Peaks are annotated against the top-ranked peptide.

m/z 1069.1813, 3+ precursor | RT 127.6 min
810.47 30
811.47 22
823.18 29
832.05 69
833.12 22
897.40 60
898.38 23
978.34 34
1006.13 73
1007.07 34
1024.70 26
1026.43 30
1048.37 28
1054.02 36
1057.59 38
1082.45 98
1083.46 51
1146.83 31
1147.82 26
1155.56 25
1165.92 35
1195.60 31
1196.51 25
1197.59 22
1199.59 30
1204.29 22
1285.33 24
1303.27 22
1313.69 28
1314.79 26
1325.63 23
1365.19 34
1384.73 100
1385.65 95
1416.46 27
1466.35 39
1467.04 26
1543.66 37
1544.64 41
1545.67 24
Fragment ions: 810.47 is y7, 832.05 is y15(2+), 897.40 is y8, 898.38 is y8 isotope, 1006.13 is b17(2+), 1024.70 is y18(2+), 1082.45 is y10, 1083.46 is y10 isotope, 1146.83 is y20(2+), 1195.60 is y11, 1196.51 is y11 isotope, 1285.33 is y22(2+), 1313.69 is y23(2+), 1325.63 is b24-H2O(2+), 1416.46 is b25(2+), 1543.66 is b13
Proposed sequence: VSYETGYNMIHFTPIQELGQSNSAYSIR
Certainty: fairly confident
Also possible: none
Elemental formula: C142H213N37O46S | Calculated monoisotopic mass: 3204.5186 Da | Explained intensity: 44% | Bond coverage: 10 of 27 | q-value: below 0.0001 | Observed mass: 3204.522 Da | Order taken from the database: V1-T5, Y7-N8, M9-I10, H11-T13, P14-E17, G19-Q20, N22-Y25, S26-R28

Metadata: The sample was taken from Magallana gigas. The sample: material: gill mitochondria; extract: phosphoprotein-enriched mitochondrial proteins. The peptides result from digestion with trypsin. The fragmentation method was CID. Fragment masses are of low resolution, good to about 0.5 m/z.